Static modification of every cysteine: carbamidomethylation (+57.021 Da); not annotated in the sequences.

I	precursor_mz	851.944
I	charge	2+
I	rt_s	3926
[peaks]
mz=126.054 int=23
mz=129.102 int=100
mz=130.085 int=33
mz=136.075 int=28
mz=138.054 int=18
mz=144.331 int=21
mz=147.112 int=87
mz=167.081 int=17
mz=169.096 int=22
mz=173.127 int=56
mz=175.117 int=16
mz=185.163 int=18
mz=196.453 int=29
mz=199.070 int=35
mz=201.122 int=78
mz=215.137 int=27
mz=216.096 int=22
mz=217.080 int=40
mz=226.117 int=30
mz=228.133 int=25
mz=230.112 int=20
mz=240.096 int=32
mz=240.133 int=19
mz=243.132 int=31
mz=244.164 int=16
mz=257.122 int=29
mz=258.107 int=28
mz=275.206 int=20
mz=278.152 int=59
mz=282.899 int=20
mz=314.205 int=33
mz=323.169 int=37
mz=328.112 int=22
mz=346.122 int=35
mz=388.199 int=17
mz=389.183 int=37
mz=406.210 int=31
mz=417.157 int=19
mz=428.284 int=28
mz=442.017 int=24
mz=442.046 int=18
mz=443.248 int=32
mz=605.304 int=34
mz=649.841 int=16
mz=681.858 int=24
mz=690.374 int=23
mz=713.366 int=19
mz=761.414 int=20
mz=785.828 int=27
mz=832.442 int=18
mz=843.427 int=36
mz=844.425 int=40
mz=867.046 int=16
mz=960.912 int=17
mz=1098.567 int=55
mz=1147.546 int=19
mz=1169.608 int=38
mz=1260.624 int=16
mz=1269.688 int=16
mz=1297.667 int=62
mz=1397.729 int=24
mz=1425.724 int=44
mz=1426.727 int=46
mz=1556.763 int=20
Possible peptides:
1) SLLEIQREEAQQMK (firm)
PTMs: none
Formula: C71H123N21O25S
Monoisotopic mass: 1701.8720 Da
Share of listed intensity explained: 54%
Backbone bonds with an ion: 9 of 13
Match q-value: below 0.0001
From protein: GRB10 interacting GYF protein 2 (GIGYF2, A0A671Z0I3)
Position in protein: 1066-1079
Protein's organism: Sparus aurata
Annotated peaks:
y1-H2O: 129.102
y1-NH3: 130.085
y1: 147.112
a2: 173.127
b2: 201.122
internal LE-CO: 215.137
internal LE: 243.132
internal QQ: 257.122
y2: 278.152
b3: 314.205
y3-H2O: 388.199
y3-NH3: 389.183
y3: 406.210
b4: 443.248
y5: 605.304
b12²⁺: 713.366
p-NH3²⁺: 843.427
b9: 1098.567
y9: 1147.546
b10: 1169.608
y10: 1260.624
b11: 1297.667
a12: 1397.729
b12: 1425.724
b12 M+1: 1426.727
b13: 1556.763

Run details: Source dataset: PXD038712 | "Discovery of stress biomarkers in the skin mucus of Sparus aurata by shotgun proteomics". Organism: Sparus aurata. Experimental condition: material: skin mucus; treatment: hypoxia. Protease: trypsin. The measurements were made on Q Exactive.